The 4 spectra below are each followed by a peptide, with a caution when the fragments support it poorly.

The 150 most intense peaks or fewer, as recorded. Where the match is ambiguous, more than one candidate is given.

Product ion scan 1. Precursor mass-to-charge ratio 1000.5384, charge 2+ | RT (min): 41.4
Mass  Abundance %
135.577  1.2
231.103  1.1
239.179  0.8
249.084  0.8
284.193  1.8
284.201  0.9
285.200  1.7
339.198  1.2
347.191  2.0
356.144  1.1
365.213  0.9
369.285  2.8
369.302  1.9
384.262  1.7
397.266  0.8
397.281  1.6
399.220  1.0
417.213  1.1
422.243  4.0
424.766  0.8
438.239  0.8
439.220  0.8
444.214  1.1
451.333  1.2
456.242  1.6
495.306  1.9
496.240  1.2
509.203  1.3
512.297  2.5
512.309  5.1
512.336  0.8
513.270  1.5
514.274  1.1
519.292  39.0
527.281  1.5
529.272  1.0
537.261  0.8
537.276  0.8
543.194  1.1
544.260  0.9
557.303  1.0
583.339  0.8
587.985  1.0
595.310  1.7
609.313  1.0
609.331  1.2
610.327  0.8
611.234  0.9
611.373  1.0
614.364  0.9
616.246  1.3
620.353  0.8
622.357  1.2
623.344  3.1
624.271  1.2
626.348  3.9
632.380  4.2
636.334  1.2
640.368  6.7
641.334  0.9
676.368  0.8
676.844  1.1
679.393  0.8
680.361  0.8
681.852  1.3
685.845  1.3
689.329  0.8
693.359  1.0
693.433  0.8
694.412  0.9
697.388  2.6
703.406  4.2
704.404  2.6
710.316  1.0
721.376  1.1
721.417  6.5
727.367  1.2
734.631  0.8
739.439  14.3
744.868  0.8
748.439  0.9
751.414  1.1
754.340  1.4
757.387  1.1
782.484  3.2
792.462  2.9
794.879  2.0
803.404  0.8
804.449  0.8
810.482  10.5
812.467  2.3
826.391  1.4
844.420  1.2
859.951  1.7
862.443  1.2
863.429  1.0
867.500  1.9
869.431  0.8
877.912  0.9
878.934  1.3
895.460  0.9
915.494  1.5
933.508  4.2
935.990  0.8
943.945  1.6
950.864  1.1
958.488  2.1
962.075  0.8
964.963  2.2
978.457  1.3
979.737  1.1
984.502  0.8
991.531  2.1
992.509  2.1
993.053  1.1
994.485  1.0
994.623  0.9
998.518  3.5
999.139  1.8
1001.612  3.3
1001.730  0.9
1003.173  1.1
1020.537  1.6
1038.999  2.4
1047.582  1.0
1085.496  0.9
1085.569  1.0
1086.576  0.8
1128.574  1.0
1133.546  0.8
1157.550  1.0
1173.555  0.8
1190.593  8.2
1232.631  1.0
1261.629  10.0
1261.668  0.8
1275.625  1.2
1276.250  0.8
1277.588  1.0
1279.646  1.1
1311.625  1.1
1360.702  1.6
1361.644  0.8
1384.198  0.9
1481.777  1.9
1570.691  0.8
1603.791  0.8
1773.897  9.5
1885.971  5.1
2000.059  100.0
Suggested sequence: IIGLDQVAGMS(-18.01)ETALPGAFK
Certainty: about even, 60%
Peaks accounted for:
ion	m/z
y3	365.213
y4	422.243
y5	519.292
y6	632.380
y7	703.406
y9	933.508
y12	1190.593
y13	1261.629
y14	1360.702
y16	1603.791
y18	1773.897
b3	284.193
b4	397.281
b5	512.309
b6	640.368
b7	739.439
b8	810.482
b9	867.500
b15	1481.777
y9-H2O	915.494
y12-NH3	1173.555
y18-NH3^2+	878.934
b6-H2O	622.357
b6-NH3	623.344
b7-H2O	721.417
b8-H2O	792.462
b13-H2O	1279.646
a4	369.285
a8	782.484
precursor-H2O^2+	991.531
precursor	2000.059
internal-IGL	284.201
y7 isotope	704.404

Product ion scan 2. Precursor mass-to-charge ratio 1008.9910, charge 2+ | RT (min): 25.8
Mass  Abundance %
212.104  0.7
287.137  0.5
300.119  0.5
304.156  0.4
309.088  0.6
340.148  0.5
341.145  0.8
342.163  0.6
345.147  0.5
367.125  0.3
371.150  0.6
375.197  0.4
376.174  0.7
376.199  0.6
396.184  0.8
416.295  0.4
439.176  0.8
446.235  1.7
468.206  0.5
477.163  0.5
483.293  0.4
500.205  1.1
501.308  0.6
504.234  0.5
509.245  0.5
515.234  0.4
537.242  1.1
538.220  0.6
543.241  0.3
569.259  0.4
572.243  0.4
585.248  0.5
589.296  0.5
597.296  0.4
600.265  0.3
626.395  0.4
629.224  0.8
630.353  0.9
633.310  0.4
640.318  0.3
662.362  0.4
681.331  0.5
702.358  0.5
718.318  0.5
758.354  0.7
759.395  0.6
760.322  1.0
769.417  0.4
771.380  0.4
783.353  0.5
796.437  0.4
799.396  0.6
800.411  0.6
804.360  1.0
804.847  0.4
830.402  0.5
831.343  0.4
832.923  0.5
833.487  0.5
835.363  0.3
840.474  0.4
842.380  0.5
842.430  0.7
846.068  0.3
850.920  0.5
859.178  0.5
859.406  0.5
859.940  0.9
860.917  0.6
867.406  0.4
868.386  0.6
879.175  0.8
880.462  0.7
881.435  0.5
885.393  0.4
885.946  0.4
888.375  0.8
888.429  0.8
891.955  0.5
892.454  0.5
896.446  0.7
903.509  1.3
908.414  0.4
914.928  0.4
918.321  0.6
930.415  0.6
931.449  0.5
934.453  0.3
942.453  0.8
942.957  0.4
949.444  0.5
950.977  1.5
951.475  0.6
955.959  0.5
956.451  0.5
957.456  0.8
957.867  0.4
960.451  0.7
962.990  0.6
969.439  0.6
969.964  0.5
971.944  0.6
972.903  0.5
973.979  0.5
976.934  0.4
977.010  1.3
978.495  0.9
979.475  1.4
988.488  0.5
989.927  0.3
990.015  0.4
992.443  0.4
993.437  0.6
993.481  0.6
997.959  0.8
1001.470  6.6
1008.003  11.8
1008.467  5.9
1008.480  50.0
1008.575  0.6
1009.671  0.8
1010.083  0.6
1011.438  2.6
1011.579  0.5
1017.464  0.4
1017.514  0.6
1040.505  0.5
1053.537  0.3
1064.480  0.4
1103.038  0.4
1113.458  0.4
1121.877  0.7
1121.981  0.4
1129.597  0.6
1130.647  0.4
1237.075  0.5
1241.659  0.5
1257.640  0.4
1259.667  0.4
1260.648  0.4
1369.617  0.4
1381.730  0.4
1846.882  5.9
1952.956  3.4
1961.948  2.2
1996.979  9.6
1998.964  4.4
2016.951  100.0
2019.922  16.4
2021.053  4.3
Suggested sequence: not identified

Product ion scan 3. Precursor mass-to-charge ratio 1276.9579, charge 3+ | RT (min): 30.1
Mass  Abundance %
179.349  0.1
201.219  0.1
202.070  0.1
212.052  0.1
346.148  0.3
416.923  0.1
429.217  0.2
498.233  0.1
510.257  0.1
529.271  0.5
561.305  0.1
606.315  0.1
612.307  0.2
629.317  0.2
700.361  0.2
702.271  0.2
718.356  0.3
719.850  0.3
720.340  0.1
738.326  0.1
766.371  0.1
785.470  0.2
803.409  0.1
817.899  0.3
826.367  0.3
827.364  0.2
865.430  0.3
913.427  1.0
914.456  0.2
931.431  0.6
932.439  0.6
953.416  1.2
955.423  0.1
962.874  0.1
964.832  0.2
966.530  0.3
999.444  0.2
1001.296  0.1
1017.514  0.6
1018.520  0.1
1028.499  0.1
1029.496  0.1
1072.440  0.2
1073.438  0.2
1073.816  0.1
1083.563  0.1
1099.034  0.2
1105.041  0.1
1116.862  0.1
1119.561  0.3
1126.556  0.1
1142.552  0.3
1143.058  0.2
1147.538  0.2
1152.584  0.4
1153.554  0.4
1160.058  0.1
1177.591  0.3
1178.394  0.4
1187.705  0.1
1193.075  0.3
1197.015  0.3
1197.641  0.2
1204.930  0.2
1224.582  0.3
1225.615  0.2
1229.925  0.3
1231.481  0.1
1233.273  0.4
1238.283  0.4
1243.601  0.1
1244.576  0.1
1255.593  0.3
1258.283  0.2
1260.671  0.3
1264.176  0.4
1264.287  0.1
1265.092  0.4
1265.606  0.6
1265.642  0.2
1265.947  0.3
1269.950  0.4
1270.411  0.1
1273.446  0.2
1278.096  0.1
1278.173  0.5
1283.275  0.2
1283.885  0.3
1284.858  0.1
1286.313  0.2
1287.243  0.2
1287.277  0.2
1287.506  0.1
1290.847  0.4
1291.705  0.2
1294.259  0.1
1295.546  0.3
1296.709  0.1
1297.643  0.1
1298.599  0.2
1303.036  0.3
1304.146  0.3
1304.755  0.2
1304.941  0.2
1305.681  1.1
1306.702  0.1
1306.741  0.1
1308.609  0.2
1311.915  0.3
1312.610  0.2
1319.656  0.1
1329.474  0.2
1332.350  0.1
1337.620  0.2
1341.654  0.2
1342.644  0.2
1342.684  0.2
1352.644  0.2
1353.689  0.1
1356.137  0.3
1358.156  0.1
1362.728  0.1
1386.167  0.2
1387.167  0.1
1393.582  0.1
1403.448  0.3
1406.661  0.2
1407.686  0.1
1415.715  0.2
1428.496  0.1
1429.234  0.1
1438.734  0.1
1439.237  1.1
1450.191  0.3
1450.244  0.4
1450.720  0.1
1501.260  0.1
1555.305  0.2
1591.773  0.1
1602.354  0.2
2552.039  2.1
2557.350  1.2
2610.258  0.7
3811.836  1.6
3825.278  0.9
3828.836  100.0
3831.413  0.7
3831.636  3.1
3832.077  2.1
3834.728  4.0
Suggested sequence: ALDEVTSSQPPPPPPPPPPTQEAQETTPSLDEELSK with a sodium ion in place of a proton (+21.982 Da) (unlocalised)
Certainty: about even, 40%
Alternatives: AQRVRAAM(+15.99)FPETLDEGMQIPSTQFDAAHPTNVQR - less likely, 15%
Peaks accounted for (best match):
ion	m/z
y6	720.340
y9	1017.514
y20^2+	1099.034
y27^2+	1438.734
b7	738.326
b9	953.416
b11	1147.538
b12	1244.576
b13	1341.654
b25	2610.258
precursor	3828.836
y9 isotope	1018.520

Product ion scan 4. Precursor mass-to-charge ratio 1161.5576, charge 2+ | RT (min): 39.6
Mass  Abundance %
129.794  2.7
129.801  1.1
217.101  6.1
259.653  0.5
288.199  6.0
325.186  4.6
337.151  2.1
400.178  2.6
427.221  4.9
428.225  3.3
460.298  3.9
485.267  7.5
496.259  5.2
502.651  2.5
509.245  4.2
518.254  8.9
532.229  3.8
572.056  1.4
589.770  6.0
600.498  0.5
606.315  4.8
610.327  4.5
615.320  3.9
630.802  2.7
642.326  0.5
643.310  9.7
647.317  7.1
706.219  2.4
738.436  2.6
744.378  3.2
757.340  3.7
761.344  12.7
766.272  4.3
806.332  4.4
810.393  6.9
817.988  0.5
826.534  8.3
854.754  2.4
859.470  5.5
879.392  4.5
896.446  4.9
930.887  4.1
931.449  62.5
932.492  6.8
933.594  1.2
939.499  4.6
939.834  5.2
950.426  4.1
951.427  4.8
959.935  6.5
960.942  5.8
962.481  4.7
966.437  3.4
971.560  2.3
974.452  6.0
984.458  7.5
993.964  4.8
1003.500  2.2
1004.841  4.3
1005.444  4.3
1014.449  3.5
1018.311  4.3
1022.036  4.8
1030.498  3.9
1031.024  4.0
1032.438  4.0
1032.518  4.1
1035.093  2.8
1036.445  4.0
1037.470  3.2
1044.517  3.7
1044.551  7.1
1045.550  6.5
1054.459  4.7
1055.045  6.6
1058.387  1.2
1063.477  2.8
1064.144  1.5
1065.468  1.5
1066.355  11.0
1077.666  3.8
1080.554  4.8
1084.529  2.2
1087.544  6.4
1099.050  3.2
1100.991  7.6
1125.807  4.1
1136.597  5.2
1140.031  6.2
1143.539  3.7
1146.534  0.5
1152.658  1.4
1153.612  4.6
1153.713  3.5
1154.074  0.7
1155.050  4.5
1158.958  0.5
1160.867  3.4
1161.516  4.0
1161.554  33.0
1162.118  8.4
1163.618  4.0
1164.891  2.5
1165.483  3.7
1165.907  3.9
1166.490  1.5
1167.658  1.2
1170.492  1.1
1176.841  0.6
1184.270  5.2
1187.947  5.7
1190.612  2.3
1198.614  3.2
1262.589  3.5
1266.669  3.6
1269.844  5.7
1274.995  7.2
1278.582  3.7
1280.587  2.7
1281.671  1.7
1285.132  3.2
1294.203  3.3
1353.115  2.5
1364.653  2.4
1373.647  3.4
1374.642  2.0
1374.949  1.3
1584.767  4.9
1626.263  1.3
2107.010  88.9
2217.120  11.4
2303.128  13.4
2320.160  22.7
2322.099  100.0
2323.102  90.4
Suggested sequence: (+57.02)-SAPSLEYC(+57.02)AELLGLDQDDLR
Certainty: less likely, 35%
Peaks accounted for:
ion	m/z
y2	288.199
y4	518.254
y6	761.344
y8	931.449
y9	1044.517
y18	2107.010
b4	400.178
b9	1036.445
b10	1165.483
b11	1278.582
b12-H2O	1373.647
precursor^2+	1161.554
precursor	2322.099
internal-PSLE	427.221
b10 isotope	1166.490
b12-H2O isotope	1374.642
precursor isotope	2323.102

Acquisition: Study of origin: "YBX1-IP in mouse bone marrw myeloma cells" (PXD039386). Sampled organism(s): Mus musculus. Experimental condition: material: bone marrow myeloma cells; treatment: immunoprecipitation with anti-YBX1 antibody; extract: YBX1 immunoprecipitate, in-gel trypsin digest. The protease used was trypsin. The spectra come from Q Exactive HF, and fragmentation was by CID.